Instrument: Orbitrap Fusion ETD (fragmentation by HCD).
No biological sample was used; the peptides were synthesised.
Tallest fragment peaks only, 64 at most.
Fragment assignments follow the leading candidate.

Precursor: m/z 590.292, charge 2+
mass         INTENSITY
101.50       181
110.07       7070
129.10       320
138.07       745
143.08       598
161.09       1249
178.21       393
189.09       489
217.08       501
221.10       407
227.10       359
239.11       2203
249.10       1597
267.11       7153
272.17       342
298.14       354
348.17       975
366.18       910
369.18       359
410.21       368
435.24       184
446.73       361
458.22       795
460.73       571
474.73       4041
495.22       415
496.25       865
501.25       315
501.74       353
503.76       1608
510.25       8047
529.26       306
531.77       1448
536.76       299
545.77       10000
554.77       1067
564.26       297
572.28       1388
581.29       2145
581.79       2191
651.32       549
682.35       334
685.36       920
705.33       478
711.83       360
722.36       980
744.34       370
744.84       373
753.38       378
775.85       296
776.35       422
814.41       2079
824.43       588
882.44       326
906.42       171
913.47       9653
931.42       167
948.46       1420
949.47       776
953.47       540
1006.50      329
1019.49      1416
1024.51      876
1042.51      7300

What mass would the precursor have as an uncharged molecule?
The m/z less the proton mass (1.00728), all multiplied by 2, is 1178.569 Da.

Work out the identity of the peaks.
y2 +AA = 161.09, y5 +PEA = 458.22, y6 +A = 529.26, y7 +R = 685.36, y8 +E = 814.41, y9 +V = 913.47, y10 +E = 1042.51, b2 +HE = 267.11, b3 +V = 366.18, b4 +E = 495.22, b5 +R = 651.32, b6 +A = 722.36, b7²⁺ +P = 410.21, b8 +E = 948.46, b8²⁺ = 474.73, b9 +A = 1019.49, b9²⁺ = 510.25, b10²⁺ +A = 545.77, y2-H2O = 143.08, y10-H2O = 1024.51, b2-H2O = 249.10, b3-H2O = 348.17, b6-NH3 = 705.33, b8-NH3 = 931.42, b9-H2O²⁺ = 501.25, b9-NH3²⁺ = 501.74, b10-H2O²⁺ = 536.76, a2 = 239.11, parent-H2O²⁺ = 581.29, int(PE) = 227.10, int(APE) = 298.14, int(APEA) = 369.18, imm(H) = 110.07, parent-H2O²⁺ M+1 = 581.79, b8 M+1 = 949.47

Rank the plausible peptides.
  HEVERAPEAAA (confident)

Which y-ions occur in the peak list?
y2, y5, y6, y7, y8, y9 and y10.